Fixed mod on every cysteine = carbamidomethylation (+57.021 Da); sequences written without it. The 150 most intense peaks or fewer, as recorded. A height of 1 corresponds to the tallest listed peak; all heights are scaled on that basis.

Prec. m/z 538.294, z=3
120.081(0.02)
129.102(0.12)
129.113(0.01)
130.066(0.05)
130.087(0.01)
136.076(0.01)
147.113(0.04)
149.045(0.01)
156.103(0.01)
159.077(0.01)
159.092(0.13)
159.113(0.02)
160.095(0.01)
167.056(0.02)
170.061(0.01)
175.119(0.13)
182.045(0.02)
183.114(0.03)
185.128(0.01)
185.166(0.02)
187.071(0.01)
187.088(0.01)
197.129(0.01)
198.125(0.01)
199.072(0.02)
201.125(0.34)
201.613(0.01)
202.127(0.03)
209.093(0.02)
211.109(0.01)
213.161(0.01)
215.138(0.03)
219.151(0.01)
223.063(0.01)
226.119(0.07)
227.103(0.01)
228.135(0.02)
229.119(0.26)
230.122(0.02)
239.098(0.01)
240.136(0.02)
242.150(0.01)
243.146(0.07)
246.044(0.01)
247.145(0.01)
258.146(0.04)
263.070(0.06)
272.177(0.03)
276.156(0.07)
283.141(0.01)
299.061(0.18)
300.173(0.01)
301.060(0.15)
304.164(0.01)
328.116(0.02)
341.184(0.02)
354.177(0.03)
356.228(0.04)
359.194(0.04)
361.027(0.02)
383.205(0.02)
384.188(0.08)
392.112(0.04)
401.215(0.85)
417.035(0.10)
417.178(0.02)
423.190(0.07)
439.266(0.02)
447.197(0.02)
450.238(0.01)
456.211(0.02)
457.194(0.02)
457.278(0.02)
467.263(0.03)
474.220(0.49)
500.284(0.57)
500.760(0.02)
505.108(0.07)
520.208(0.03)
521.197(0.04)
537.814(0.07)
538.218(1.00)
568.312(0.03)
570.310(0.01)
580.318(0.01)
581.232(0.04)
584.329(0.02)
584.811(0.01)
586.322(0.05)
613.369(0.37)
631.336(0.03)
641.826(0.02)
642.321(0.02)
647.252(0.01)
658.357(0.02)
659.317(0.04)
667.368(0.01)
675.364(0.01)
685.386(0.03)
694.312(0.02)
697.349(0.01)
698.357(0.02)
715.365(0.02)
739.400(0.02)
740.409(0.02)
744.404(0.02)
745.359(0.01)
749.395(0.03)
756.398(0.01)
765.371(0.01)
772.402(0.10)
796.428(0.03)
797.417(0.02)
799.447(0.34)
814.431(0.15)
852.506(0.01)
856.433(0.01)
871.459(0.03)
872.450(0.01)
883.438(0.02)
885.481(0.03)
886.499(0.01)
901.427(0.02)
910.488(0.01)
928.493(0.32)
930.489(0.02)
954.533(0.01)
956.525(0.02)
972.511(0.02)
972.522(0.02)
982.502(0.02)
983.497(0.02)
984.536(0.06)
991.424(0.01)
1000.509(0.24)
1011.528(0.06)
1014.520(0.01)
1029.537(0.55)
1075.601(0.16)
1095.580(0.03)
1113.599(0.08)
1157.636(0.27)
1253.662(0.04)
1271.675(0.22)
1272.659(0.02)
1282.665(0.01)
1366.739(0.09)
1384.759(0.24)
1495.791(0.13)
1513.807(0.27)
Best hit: VEINKTEWIVPER
Posterior probability: 99%
Calculated monoisotopic mass: 1611.8621 Da | Explained intensity: 60% | Bonds covered: 12 of 12 | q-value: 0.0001 | Neutral mass: 1611.860 Da
Annotated peaks: 129.113 [R immonium], 159.092 [W immonium], 160.095 [W immonium M+1], 175.119 [y1+], 185.166 [int(IV-CO)], 197.129 [int(VP)], 201.125 [a2+], 202.127 [a2+ M+1], 209.093 [int(PE-H2O)], 211.109 [b2-H2O+], 213.161 [int(IV)], 227.103 [int(PE)], 228.135 [int(IN)], 229.119 [b2+], 230.122 [b2+ M+1], 243.146 [int(NK)], 272.177 [int(WI-CO)], 300.173 [int(WI)], 304.164 [y2+], 341.184 [int(KTE-H2O)], 356.228 [int(INK)], 359.194 [int(KTE)], 383.205 [y3-H2O+], 384.188 [y3-NH3+], 401.215 [y3+], 417.178 [int(TEW)], 457.278 [int(INKT)], 500.284 [y4+], 500.760 [b8++], 570.310 [y9-H2O++], 613.369 [y5+], 685.386 [b6+], 796.428 [b7-H2O+], 799.447 [y6+], 814.431 [b7+], 928.493 [y7+], 972.511 [a8+], 982.502 [b8-H2O+], 1000.509 [b8+], 1011.528 [y8-H2O+], 1029.537 [y8+], 1095.580 [b9-H2O+], 1113.599 [b9+], 1157.636 [y9+], 1253.662 [y10-H2O+], 1271.675 [y10+], 1366.739 [y11-H2O+], 1384.759 [y11+], 1495.791 [y12-H2O+], 1513.807 [y12+]

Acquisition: Species in the dataset: Spodoptera frugiperda and Trichoplusia ni. Conditions of this sample: strain: High Five; material: cells; extract: tryptic peptides, high pH reversed-phase prefractionated; method: MaxQuant Andromeda peak list, HCD FTMS. Protease used: trypsin. Note that fragments of known charge are reported as if singly charged.